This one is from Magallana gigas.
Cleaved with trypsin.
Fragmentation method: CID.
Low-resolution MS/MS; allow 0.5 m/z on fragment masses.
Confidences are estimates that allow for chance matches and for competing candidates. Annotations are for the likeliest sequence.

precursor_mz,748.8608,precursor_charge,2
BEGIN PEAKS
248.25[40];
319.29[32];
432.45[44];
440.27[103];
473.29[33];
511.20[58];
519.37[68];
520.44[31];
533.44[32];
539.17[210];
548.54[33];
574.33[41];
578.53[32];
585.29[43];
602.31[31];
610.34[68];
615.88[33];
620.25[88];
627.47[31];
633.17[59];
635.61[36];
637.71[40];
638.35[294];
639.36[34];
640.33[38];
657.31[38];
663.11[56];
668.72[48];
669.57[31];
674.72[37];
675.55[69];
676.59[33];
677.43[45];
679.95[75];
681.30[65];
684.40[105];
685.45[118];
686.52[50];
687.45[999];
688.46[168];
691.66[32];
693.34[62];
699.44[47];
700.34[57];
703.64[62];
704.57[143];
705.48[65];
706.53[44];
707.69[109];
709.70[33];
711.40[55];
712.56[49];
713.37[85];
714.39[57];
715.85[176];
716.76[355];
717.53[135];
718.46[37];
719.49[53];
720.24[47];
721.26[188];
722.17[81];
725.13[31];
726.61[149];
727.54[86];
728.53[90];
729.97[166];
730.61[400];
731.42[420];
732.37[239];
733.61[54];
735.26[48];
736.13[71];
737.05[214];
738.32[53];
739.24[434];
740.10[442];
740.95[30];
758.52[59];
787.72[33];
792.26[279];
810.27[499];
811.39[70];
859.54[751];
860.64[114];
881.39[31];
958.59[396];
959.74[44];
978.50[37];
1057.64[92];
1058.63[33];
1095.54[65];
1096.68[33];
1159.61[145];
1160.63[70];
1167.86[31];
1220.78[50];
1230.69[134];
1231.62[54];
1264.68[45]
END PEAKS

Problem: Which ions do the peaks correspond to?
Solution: 432.45 = y(4) | 519.37 = y(5) | 687.45 = y(7) | 758.52 = y(8) | 859.54 = y(9) | 958.59 = y(10) | 1057.64 = y(11) | 1220.78 = y(12) | 440.27 = b(3) | 539.17 = b(4) | 638.35 = b(5) | 810.27 = b(7) | 978.50 = b(9) | 620.25 = b(5)-H2O | 721.26 = b(6)-H2O | 511.20 = a(4) | 610.34 = a(5) | 711.40 = a(6) | 740.10 = precursor-H2O^2 | 520.44 = y(5)+i | 639.36 = b(5)+i | 688.46 = y(7)+i | 722.17 = b(6)-H2O+i | 811.39 = b(7)+i | 860.64 = y(9)+i | 959.74 = y(10)+i | 1058.63 = y(11)+i

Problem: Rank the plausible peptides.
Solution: M[Oxidation]EM[Dioxidation]VVTAPASGTVR [probable]

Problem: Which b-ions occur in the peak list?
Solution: b3, b4, b5, b7 and b9.

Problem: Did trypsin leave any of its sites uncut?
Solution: No.